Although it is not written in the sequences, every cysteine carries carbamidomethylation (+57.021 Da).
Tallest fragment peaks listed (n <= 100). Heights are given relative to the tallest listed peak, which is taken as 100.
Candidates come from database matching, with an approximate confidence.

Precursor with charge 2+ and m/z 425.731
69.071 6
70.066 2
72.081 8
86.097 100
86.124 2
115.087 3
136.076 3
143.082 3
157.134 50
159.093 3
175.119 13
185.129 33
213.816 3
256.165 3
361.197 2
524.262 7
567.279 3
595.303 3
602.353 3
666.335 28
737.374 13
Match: IAAAYWR
Certainty: 99%
Runners-up: none in contention
PTMs: none | Formula: C41H59N11O9 | Intensity explained: 91% | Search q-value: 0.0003 | Protein: Threonine--tRNA ligase (thrS, A0AAD3X8C7) | Residues: 201-207
Annotation:
  86.097 L/I immonium
  115.087 int(AA-CO)
  136.076 Y immonium
  143.082 int(AA)
  157.134 a2
  159.093 W immonium
  175.119 y1
  185.129 b2
  256.165 b3
  361.197 y2
  524.262 y3
  595.303 y4
  666.335 y5
  737.374 y6

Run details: Sample: Microbacterium sp. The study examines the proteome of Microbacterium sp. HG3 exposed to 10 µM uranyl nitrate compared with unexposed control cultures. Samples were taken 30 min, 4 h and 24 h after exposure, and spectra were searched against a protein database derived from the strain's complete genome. Experimental condition: strain: HG3. The proteins underwent trypsin digestion. Instrument: Q Exactive HF.